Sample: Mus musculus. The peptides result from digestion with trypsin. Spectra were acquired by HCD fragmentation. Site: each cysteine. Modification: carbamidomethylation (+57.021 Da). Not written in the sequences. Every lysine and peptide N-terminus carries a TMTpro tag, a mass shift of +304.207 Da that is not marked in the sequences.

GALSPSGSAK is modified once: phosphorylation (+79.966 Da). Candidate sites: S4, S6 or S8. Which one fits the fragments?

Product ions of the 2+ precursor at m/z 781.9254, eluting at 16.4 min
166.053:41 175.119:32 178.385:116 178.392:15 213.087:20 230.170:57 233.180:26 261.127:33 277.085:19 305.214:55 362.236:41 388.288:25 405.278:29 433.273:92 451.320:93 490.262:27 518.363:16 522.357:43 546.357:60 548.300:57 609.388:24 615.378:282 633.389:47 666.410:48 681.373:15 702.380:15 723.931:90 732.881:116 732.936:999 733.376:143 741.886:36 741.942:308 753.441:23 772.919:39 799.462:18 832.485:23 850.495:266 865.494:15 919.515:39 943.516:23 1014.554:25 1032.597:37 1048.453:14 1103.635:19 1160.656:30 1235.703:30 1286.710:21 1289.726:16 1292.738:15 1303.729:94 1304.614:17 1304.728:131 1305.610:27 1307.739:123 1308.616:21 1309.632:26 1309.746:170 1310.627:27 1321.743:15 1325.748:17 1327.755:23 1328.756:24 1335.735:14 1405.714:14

The evidence from y5 at 753.441 and y6 at 850.495 fits S4 and not S6. Take y3 at 609.388, y4 at 666.410 and y6 at 850.495: this evidence fits S4 and not S8. The residue carrying it is S4: GALS[Phospho]PSGSAK.

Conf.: almost certain
Assigned peaks: 732.936 [parent-H3PO4++], 615.378 [b4-H3PO4], 850.495 [y6], 451.320 [y1], 433.273 [b2], 546.357 [b3], 305.214 [tag ion], 666.410 [y4], 522.357 [y2], 362.236 [b1], 919.515 [y7-H3PO4], 772.919 [parent-H2O++], 1032.597 [y8-H3PO4], 405.278 [a2], 1014.554 [b9-H3PO4], 609.388 [y3], 832.485 [y6-H2O], 753.441 [y5], 943.516 [b8-H3PO4], 1103.635 [y9-H3PO4], 799.462 [b6-H3PO4], 518.363 [a3]